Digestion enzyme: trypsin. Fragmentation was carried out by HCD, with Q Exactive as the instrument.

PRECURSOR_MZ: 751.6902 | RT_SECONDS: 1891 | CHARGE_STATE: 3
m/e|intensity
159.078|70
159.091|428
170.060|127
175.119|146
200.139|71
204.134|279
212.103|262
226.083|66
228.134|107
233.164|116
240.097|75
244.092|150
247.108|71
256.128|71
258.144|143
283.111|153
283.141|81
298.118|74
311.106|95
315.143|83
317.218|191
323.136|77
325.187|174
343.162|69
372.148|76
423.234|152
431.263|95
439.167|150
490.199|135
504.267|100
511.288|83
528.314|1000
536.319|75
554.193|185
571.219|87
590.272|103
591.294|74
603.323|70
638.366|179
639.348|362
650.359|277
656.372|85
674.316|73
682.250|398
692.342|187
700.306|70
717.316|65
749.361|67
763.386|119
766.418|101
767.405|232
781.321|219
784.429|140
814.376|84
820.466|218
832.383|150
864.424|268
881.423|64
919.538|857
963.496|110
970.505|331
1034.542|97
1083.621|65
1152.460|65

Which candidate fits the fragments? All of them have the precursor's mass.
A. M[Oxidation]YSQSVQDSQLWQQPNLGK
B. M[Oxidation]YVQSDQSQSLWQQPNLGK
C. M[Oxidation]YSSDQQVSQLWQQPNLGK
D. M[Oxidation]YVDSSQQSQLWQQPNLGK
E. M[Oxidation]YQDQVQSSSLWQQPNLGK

M[Oxidation]YQDQVQSSSLWQQPNLGK, choice E.

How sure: almost certain
Identified fragments: 159.091 (W immonium), 200.139 (int(QV-CO)), 204.134 (y2), 212.103 (int(PN)), 228.134 (int(QV)), 244.092 (int(QD)), 247.108 (b2-CH4SO), 283.111 (a2), 311.106 (b2), 315.143 (int(WQ)), 317.218 (y3), 325.187 (int(PNL)), 343.162 (int(DQV)), 372.148 (int(QDQ)), 431.263 (y4), 439.167 (b3), 511.288 (y5-NH3), 528.314 (y5), 554.193 (b4), 639.348 (y6-NH3), 656.372 (y6), 682.250 (b5), 717.316 (b6-CH4SO), 767.405 (y7-NH3), 781.321 (b6), 784.429 (y7), 970.505 (y8), 1152.460 (b10-H2O)